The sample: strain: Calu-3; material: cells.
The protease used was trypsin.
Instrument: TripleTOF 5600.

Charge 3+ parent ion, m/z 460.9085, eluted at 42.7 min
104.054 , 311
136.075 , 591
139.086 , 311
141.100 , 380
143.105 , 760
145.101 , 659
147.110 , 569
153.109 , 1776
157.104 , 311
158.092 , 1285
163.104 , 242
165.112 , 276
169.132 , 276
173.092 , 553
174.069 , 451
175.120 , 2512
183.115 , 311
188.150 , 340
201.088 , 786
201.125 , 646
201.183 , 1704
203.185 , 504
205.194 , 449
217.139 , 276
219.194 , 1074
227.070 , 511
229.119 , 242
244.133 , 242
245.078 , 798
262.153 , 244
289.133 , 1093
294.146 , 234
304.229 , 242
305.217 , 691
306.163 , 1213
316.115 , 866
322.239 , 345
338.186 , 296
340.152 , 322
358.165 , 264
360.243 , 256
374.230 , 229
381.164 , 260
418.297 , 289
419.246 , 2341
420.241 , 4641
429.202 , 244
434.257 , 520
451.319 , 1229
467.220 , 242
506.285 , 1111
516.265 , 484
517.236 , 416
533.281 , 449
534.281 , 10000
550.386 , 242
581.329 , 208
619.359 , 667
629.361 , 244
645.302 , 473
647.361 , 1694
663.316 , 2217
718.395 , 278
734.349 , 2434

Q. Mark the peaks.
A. 175.120 y1 +R | 306.163 y2 +M | 419.246 y3 +I | 663.316 y5 +ED | 734.349 y6 +A | 420.241 b1 +[+304.2054]-D | 534.281 b2 +N | 647.361 b3 +L | 718.395 b4 +A | 158.092 y1-NH3 | 289.133 y2-NH3 | 517.236 y4-NH3 | 645.302 y5-H2O | 516.265 b2-H2O | 629.361 b3-H2O | 506.285 a2 | 173.092 int AE-CO | 201.088 int AE | 201.125 int DI-CO | 229.119 int DI | 245.078 int ED | 316.115 int AED | 340.152 int EDI-H2O | 358.165 int EDI | 429.202 int LAED | 104.054 Imm-M

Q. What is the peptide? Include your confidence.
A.
- [+304.2054]-DNLAEDIMR - 0.99

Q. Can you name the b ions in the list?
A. b1, b2, b3 and b4.

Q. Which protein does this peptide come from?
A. Vimentin (VIM, P08670), residues 176 to 184.